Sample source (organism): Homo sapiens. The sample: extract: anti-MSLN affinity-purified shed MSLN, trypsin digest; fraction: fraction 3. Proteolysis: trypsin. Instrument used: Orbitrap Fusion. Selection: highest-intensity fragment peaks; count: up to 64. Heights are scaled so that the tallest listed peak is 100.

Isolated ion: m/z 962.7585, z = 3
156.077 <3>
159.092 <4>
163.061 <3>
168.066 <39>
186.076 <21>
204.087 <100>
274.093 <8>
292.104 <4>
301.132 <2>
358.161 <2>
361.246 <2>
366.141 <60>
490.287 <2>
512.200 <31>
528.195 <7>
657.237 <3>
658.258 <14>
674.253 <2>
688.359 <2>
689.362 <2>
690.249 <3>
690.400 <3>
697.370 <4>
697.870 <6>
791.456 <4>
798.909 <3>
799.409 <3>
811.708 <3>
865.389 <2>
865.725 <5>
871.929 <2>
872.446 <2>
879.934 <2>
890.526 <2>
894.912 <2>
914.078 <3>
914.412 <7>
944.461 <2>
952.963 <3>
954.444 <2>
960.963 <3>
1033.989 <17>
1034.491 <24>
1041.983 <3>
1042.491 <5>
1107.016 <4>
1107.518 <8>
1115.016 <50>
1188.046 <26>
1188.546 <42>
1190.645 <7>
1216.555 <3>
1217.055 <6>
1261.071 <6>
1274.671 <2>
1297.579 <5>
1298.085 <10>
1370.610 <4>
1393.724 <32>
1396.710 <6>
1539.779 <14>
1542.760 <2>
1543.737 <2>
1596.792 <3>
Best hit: WN[Glycan:HexNAc3Hex4Fuc1NeuAc1]VTSLETLK at M+1
Probability: 90%
Also possible: n/a
Modified residues: an N-glycan of composition HexNAc3Hex4Fuc1NeuAc1 on N2
Chemical formula: C119H193N17O64
Backbone bonds with an ion: 5 of 9
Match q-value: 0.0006
Source protein: Mesothelin (MSLN, Q13421)
Protein positions: 387-396
Taxon: Homo sapiens
Fragment assignments:
immonium W	159.09
oxonium HexNAc-2H2O	168.07
oxonium HexNAc-H2O	186.08
oxonium HexNAc	204.09
oxonium NeuAc-H2O	274.09
oxonium NeuAc	292.10
b2+	301.13
y3+	361.25
oxonium HexHexNAc	366.14
y4+	490.29
oxonium HexHexNAcFuc	512.20
oxonium Hex2HexNAc	528.20
oxonium HexHexNAcNeuAc	657.24
y6+	690.40
Y1++	697.37
Y1++ isotope	697.87
y7+	791.46
Y2++	798.91
Y2++ isotope	799.41
Y2+Fuc++	871.93
Y3++	879.93
y8+	890.53
b8-NH3+	914.41
Y4++	960.96
Y5++	1041.98
Y5++ isotope	1042.49
Y0+	1190.65
Y1+	1393.72
Y1+Fuc+	1539.78
Y2+	1596.79